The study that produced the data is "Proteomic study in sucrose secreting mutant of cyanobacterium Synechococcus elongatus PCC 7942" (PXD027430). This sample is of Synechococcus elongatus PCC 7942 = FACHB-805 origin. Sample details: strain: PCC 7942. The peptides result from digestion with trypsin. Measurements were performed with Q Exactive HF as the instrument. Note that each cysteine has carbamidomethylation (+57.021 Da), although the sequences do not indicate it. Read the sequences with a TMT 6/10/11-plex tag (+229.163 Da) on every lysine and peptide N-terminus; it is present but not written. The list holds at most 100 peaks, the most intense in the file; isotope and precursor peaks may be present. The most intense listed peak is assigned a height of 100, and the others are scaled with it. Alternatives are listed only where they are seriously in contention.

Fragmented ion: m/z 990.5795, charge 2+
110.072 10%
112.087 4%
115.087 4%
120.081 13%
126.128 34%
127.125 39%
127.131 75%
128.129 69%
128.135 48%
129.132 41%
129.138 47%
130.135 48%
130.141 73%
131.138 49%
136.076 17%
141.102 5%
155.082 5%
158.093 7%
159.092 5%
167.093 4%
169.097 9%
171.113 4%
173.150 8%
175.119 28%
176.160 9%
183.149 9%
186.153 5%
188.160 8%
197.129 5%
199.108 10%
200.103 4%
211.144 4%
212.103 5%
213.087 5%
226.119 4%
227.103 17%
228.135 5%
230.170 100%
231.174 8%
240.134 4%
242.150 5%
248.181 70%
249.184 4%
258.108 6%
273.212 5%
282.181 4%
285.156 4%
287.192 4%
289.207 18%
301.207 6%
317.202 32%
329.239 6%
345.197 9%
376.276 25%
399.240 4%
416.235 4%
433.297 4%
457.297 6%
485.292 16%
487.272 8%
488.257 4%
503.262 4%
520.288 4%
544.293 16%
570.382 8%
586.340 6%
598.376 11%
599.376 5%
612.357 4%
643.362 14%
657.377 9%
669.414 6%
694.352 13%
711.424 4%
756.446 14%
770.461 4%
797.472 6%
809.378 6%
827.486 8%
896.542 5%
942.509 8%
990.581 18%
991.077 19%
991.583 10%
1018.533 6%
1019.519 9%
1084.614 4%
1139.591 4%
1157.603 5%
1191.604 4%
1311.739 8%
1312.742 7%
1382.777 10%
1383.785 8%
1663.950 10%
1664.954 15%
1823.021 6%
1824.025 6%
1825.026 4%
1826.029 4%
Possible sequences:
- SPAIAGAVQEILIQANR, probability 0.99
PTMs: only the fixed ones; Calculated mass: 1979.1367 Da; Error: +3.9 ppm; Cleavages seen: 8 of 16; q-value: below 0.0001; Neutral mass: 1979.144 Da; Order not shown by the fragments: P2-A3, G6-A7, Q9-I13, Q14-N16
What each peak is:
112.09	imm R-17
126.13	reporter ion
127.13	reporter ion
127.13	reporter ion
128.13	reporter ion
128.14	reporter ion
129.13	reporter ion
129.14	reporter ion
130.14	reporter ion
130.14	reporter ion
131.14	reporter ion
158.09	y1-17
175.12	y1
200.10	int AGA
228.14	int GAV
230.17	intact tag
231.17	intact tag 13C
242.15	int IAG
282.18	int PAI
289.21	a1
317.20	b1
457.30	a3
485.29	b3
488.26	y4
570.38	a4
598.38	b4
599.38	b4 13C
669.41	b5
797.47	b7
896.54	b8
990.58	precursor(2+)
991.08	precursor(2+) 13C
991.58	precursor(2+) 13C2
1084.61	y9
1311.74	y12
1312.74	y12 13C
1382.78	y13
1383.79	y13 13C
1663.95	y16
1664.95	y16 13C